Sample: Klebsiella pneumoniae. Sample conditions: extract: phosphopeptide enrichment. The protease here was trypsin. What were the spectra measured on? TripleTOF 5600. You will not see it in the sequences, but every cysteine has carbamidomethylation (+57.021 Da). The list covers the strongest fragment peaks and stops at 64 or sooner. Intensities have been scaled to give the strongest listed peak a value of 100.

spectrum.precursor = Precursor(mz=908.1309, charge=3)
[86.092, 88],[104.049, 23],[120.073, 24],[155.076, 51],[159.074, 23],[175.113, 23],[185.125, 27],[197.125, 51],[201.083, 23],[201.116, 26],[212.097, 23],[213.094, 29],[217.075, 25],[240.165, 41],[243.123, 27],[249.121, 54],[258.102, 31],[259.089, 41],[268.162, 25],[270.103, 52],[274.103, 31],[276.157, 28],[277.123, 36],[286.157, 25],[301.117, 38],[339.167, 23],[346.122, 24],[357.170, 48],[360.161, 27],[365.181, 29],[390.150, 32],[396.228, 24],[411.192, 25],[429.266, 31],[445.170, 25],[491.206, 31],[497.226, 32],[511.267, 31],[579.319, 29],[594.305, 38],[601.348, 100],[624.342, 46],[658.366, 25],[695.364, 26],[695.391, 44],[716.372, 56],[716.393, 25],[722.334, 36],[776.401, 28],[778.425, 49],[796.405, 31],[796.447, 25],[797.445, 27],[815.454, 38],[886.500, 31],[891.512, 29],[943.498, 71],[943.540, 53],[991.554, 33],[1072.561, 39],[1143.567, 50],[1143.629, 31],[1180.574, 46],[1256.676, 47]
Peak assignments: a2 at 249.121, int TGD at 274.103, b2 at 277.123, int DNA at 301.117, b3-H2O at 390.150, b4-H2O at 491.206, y5 at 601.348, y6 at 716.372, y7-H2O at 797.445, y7 at 815.454, y9 at 943.498, y10 at 1072.561, y11 at 1143.567, y12 at 1256.676
Call: EFMTTLQTGDLGTAIAEGAVDNAQLR
How sure: low
Neutral mass: 2721.371 Da